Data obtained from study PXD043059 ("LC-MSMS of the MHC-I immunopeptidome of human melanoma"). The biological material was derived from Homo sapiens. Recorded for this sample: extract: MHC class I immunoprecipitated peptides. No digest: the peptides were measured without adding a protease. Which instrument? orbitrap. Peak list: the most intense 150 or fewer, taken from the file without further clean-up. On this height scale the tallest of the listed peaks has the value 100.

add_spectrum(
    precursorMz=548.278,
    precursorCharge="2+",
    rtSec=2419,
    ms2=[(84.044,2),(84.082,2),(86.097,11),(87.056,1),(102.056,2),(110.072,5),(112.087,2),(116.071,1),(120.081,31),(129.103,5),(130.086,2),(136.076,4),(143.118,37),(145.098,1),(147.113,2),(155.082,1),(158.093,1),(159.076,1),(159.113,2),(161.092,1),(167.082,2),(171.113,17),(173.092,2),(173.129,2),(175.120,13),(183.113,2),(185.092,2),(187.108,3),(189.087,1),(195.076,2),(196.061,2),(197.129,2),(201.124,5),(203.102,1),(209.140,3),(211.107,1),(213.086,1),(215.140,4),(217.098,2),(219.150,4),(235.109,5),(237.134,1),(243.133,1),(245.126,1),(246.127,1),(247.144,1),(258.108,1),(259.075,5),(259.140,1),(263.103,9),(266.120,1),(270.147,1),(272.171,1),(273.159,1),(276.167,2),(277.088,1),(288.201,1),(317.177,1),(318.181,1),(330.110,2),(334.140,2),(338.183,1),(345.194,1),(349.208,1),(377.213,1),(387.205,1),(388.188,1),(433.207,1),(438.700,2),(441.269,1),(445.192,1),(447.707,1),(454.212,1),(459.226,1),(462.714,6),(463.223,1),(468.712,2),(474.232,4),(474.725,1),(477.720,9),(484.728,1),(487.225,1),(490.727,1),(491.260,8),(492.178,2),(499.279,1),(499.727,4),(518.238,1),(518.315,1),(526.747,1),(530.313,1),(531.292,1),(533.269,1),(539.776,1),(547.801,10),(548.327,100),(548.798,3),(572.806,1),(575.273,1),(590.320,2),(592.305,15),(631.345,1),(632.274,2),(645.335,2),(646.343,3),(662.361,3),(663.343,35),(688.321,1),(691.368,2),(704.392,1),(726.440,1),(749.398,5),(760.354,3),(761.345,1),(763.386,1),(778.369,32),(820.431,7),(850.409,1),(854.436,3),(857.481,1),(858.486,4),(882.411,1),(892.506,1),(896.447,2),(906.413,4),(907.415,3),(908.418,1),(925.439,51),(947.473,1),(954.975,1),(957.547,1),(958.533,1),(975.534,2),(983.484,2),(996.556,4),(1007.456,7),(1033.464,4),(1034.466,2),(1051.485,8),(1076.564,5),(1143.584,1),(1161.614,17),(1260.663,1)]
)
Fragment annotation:
mz,ion
175.120,y1 +R
276.167,y2 +T
377.213,y3 +T
491.260,y4 +N
592.305,y5 +T
663.343,y6 +A
778.369,y7 +D
925.439,y8 +F
463.223,y8++
171.113,b2 +AV
433.207,b4 +FD
158.093,y1-NH3
259.140,y2-NH3
474.232,y4-NH3
645.335,y6-H2O
760.354,y7-H2O
761.345,y7-NH3
143.118,a2
145.098,int. AT-CO
155.082,int. AT-H2O
173.092,int. AT
185.092,int. TT-H2O
203.102,int. TT
219.150,int. VF-CO
235.109,int. FD-CO
247.144,int. VF
263.103,int. FD
334.140,int. FDA
87.056,imm N
112.087,imm R-NH3
120.081,imm F
Proposed peptide: AVFDATNTTR
Chance of being right: 99%
Modifications: none
Chemical formula: C46H74N14O17
Calculated mass: 1094.5356 Da
Explained intensity: 45%
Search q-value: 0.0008